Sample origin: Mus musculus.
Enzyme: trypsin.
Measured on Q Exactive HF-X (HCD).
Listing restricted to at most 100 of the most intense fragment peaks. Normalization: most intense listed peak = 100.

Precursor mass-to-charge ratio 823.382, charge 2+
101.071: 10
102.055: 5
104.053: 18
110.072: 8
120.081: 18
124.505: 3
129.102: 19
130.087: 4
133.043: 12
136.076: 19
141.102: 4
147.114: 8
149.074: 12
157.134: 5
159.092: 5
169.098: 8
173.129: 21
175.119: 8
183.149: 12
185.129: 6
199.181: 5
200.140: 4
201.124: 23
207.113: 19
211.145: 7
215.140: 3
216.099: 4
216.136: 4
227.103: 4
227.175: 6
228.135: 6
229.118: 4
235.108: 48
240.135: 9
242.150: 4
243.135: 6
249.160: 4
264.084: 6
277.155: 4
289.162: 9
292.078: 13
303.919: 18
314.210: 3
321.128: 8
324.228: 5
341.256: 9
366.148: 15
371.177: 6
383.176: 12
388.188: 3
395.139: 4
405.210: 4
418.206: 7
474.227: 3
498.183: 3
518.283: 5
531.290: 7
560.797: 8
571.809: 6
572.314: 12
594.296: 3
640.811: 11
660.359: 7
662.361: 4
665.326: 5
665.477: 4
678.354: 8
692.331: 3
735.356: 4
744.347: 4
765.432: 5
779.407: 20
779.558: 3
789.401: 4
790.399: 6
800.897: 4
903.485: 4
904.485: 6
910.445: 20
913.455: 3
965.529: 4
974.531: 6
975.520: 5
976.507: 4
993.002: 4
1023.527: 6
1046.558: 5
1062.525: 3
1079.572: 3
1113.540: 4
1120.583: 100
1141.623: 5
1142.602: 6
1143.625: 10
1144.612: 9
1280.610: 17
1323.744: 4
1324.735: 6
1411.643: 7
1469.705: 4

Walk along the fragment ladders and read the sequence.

The precursor's neutral mass is 1644.749 Da, given m/z 823.382 and charge 2+.

y ladder from the C-terminus, baseline water + proton = 19.018:
y1 175.119: +156.101 = R
y ion 289.162: +114.043 = perhaps N, or G + G
y ion 418.206: +129.044 = E
y ion 531.290: +113.084 = L/I
y ion 678.354: +147.064 = F
y ion 779.407: +101.053 = T
y ion 910.445: +131.038 = M
y ion 1023.527: +113.082 = L/I
y ion 1120.583: +97.056 = P
y ion 1280.610: +160.027 = C(+57.02)
y ion 1411.643: +131.033 = M
Remaining mass between the last y ion and MH+: 234.11 = a mass that would fit A + Y, or F + S, or H + P

For the b series, read from the N-terminus and start from a proton (1.007):
b2 235.108: +234.101 = a mass that would fit A + Y, or F + S, or H + P
b3 366.148: +131.040 = M

These singly charged ions give only part of the sequence: [234.101 Da]MC[+57.0215]PLMTFLE[114.043 Da]R. Leu and Ile weigh the same, so both are written L.

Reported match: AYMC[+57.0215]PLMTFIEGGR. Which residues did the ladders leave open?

234.101 = AY (calculated 234.100)
114.043 = GG (calculated 114.043)
The peptide's calculated mass is 1644.746 Da.

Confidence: high
Interpreted peaks:
102.06	E immonium
104.05	M immonium
120.08	F immonium
133.04	C(cam) immonium
136.08	Y immonium
175.12	y(1)
183.15	internal PL-CO
207.11	a(2)
211.15	internal PL
215.14	internal IE-CO
235.11	b(2)
243.14	internal IE
264.08	internal MC[+57.0215]-CO
289.16	y(3)
292.08	internal MC[+57.0215]
366.15	b(3)
371.18	internal C[+57.0215]PL
418.21	y(4)
531.29	y(5)
560.80	y(10)++
640.81	y(11)++
678.35	y(6)
779.41	y(7)
910.45	y(8)
1023.53	y(9)
1120.58	y(10)
1280.61	y(11)
1411.64	y(12)